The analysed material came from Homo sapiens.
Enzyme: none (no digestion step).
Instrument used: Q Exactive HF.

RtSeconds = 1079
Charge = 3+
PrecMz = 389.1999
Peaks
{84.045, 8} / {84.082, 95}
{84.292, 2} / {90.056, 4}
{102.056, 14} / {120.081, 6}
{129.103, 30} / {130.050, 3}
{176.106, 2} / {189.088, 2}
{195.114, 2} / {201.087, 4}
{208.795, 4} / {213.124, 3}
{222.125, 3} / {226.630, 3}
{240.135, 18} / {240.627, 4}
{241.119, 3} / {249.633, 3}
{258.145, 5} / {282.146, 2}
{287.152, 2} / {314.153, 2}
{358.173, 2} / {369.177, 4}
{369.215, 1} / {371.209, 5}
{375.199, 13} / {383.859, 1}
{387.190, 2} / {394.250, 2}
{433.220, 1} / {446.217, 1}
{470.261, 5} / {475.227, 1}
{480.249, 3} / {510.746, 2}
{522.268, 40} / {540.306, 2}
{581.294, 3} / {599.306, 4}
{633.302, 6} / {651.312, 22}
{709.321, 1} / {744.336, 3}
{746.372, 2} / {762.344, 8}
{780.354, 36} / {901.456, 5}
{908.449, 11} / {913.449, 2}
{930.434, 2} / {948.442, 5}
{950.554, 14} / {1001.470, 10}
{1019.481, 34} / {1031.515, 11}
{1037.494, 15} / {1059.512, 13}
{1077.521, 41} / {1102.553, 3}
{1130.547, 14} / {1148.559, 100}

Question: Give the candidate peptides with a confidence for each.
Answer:
1) KEKEEFREA [confident]

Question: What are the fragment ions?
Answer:
90.056,y1
375.199,y3
522.268,y4
651.312,y5
780.354,y6
908.449,y7
1037.494,y8
258.145,b2
201.087,y2-H2O
358.173,y3-NH3
633.302,y5-H2O
762.344,y6-H2O
446.217,y7-NH3^2
1019.481,y8-H2O
240.135,b2-H2O
241.119,b2-NH3
369.215,b3-NH3
249.633,b4-NH3^2
314.153,b5-NH3^2
1059.512,b8-NH3
369.177,internal EKE-H2O
387.190,internal EKE
433.220,internal EFR
84.045,imm(E-H2O)
84.082,imm(K-NH3)
102.056,imm(E)
120.081,imm(F)

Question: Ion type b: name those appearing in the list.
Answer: b2.